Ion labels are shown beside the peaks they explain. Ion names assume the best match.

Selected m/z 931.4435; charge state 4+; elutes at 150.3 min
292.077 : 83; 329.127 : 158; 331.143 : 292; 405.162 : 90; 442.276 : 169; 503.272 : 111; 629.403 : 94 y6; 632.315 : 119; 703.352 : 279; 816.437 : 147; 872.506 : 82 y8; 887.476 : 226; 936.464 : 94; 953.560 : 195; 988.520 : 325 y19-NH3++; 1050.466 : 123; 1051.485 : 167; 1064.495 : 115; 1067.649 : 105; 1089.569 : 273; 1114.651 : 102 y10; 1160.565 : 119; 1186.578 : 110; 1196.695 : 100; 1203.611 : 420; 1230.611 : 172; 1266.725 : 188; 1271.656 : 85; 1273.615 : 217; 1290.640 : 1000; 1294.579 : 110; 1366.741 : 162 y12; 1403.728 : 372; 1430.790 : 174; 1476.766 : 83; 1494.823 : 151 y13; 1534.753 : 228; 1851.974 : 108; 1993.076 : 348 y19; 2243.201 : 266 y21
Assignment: NADM(+15.99)SEEMQEDAIHIAAGAIDKHDLEKDIAANIK, probability 0.30; else NADMSEEM(+15.99)QEDAIHIAAGAIDKHDLEKDIAANIK, probability 0.30

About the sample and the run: The biological material was derived from Schistosoma mansoni. Cleavage enzyme: trypsin.